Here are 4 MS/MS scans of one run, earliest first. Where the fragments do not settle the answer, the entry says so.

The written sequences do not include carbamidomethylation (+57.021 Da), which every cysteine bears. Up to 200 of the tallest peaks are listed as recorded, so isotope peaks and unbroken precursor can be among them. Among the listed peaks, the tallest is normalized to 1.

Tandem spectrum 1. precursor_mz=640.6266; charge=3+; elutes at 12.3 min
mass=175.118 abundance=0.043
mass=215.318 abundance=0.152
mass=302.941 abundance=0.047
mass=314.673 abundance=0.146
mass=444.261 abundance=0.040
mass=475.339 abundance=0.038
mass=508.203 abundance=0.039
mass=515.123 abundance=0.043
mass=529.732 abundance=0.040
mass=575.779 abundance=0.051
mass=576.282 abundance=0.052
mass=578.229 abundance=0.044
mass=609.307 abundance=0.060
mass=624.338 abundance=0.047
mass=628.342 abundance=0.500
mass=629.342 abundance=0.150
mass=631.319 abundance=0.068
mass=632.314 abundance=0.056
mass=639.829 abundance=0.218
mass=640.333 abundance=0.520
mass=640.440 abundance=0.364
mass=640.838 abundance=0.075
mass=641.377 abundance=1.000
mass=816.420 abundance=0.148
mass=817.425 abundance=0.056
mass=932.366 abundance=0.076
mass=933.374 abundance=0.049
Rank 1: NDRDSETGGTASTPSTAPR (high, 90%)
Formula: C74H122N26O34
Explained intensity: 30%
Bond coverage: 5 of 18
Stretches of unproven order: N1-G9, T10-A11, S12-T13, P14-S15, T16-P18
Matched peaks: 628.342 y6; 629.342 y6 13C; 816.420 y8; 314.673 y6(2+); 932.366 b9; 817.425 y8 13C; 933.374 b9 13C; 175.118 y1; 444.261 y4; 508.203 b10-18(2+)

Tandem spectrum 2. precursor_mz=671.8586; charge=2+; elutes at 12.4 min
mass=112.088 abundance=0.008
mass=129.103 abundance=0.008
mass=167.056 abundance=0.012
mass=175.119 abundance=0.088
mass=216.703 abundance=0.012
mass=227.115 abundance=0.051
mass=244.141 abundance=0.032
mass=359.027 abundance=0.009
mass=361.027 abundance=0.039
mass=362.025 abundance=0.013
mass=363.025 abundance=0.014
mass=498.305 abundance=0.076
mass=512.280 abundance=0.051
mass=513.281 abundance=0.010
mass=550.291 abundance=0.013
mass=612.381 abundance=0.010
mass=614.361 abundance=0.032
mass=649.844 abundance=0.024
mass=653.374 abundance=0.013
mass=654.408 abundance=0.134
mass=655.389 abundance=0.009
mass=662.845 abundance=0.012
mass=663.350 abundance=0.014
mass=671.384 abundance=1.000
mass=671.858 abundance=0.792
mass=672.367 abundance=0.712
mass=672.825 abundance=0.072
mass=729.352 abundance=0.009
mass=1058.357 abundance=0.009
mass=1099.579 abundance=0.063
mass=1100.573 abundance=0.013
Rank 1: SRPTGTEPATAVR (moderate, 75%)
Matched peaks: 671.858 parent(2+); 175.119 y1; 1099.579 y11; 227.115 b2-17; 614.361 y6; 244.141 b2; 663.350 parent-17(2+); 1100.573 y11 13C; 550.291 y11(2+); 729.352 b7; 112.088 Imm-R-17

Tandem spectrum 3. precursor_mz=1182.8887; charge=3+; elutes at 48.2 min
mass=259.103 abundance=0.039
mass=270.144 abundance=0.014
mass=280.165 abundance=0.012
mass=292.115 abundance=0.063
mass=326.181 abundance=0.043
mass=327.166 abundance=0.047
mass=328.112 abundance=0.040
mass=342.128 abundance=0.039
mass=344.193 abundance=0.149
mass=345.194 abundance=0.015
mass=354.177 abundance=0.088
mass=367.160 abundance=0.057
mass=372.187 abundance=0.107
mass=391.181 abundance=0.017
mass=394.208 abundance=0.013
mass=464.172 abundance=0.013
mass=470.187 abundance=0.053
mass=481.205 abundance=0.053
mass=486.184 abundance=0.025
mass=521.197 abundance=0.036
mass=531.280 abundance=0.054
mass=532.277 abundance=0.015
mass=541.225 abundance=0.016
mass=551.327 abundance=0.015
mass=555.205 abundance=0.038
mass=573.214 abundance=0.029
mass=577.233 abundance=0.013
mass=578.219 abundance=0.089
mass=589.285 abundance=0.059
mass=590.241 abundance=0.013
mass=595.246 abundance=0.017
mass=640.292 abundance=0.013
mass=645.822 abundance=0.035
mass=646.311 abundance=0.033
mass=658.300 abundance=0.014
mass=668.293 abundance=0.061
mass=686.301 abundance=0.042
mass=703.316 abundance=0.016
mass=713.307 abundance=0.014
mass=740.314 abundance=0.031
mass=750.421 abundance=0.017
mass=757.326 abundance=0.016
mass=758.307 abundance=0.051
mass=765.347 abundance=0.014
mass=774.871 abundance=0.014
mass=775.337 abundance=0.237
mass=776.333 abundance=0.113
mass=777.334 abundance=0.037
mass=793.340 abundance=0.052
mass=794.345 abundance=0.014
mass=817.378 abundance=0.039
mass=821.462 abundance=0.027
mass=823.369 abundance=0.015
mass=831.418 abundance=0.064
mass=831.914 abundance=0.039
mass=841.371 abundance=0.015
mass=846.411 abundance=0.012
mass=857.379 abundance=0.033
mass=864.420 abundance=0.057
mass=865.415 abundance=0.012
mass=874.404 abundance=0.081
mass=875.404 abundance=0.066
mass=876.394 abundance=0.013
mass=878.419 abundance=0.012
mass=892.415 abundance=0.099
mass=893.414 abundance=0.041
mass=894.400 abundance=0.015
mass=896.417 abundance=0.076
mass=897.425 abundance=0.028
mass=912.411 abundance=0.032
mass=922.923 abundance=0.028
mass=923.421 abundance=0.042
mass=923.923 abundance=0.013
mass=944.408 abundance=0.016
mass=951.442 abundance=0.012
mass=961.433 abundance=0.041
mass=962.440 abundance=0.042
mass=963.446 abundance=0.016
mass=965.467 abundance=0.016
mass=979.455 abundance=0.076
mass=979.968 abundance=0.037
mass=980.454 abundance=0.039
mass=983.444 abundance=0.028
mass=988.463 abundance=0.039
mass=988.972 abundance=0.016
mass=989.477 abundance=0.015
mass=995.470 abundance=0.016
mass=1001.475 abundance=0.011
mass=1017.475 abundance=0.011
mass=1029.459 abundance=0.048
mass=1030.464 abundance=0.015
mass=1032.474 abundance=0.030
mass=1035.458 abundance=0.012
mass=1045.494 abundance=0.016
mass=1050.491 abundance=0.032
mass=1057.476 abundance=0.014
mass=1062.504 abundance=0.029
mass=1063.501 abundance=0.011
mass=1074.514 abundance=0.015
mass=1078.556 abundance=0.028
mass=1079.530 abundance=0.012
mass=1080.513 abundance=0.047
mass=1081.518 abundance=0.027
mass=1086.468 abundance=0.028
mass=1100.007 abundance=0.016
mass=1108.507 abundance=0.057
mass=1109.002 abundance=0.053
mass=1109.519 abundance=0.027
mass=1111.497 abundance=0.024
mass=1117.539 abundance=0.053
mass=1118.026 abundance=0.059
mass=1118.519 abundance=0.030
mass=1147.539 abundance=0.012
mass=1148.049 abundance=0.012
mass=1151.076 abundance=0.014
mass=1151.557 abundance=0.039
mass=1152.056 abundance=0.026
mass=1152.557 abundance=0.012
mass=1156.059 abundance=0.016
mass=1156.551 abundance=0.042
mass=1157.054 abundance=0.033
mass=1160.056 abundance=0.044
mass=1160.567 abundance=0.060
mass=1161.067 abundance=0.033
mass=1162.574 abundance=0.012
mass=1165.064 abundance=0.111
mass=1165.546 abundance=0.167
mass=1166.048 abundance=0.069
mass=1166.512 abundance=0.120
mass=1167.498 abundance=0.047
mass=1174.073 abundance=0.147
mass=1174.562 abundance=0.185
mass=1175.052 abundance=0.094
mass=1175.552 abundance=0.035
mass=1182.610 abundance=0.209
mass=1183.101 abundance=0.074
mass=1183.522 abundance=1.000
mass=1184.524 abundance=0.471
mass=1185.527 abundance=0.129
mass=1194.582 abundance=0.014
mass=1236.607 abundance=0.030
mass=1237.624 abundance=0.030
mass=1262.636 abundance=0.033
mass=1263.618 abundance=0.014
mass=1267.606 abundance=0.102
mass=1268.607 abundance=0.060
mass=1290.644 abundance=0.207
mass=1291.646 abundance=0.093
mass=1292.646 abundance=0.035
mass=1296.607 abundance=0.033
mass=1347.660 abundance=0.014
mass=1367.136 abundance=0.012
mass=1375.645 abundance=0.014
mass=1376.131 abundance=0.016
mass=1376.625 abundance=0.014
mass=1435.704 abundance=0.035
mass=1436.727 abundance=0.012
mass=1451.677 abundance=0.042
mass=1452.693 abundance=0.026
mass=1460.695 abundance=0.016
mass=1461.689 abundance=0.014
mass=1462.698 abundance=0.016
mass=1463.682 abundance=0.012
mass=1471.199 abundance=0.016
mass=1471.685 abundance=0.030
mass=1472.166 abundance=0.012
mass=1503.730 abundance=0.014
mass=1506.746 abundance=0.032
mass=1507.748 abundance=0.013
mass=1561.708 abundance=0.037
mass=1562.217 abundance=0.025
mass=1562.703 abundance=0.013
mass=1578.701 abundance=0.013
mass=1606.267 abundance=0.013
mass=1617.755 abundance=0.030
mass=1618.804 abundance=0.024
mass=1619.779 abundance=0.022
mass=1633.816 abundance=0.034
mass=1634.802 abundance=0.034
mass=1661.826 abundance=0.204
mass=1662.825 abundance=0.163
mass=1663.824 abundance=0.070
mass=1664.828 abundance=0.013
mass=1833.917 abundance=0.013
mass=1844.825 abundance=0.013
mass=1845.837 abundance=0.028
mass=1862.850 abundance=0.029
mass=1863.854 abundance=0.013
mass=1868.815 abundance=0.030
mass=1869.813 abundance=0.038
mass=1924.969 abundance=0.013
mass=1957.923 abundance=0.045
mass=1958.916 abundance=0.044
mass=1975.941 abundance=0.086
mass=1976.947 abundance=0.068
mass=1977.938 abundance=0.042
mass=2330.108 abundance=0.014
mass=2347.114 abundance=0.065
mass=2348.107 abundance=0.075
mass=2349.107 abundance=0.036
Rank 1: unidentified

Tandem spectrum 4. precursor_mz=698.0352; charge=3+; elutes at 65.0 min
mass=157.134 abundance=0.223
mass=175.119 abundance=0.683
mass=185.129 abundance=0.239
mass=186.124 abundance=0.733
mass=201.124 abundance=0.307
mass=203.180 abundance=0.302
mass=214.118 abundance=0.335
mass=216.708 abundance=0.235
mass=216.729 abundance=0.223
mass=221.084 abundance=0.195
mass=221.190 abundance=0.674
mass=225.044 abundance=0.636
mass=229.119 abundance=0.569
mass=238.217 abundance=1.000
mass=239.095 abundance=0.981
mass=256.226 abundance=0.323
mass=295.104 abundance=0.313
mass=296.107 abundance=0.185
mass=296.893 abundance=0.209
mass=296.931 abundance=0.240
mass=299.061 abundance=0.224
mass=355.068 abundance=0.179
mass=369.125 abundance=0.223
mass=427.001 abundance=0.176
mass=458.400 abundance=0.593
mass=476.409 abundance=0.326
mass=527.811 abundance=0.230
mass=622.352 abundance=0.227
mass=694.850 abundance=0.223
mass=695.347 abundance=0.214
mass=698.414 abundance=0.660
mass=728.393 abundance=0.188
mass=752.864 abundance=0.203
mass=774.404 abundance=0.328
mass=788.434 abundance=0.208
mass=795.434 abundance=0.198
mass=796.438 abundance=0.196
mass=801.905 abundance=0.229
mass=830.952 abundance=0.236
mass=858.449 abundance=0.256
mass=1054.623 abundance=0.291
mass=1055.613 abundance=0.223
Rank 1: not identified

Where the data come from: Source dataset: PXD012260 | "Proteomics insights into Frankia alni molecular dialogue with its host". The sample under study is from Frankia alni ACN14a. Sample details: strain: ACN14a. enzyme=trypsin. Acquired on Q Exactive.